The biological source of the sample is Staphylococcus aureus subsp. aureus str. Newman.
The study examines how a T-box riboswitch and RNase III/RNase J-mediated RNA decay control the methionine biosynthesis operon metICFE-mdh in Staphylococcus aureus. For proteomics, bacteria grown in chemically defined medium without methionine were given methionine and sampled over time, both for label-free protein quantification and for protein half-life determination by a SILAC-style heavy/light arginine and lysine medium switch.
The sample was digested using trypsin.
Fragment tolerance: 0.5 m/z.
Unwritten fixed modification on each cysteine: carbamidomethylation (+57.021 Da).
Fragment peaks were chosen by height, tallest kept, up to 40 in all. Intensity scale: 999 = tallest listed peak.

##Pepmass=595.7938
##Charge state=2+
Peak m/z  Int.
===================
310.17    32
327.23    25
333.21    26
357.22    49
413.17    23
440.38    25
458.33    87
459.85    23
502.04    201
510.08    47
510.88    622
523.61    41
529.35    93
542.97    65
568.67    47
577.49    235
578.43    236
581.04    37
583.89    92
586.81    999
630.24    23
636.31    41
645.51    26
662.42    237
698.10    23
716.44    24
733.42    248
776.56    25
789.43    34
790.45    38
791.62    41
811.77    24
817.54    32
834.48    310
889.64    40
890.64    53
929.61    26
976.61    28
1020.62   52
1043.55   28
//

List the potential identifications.
GLWTANTNGEK, 99%

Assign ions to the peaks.
  333.21 y3
  357.22 b3
  440.38 b4-H2O
  458.33 b4
  502.04 y9-H2O 2+
  510.88 y9 2+
  529.35 b5
  586.81 parent-H2O 2+
  662.42 y6
  733.42 y7
  834.48 y8
  1020.62 y9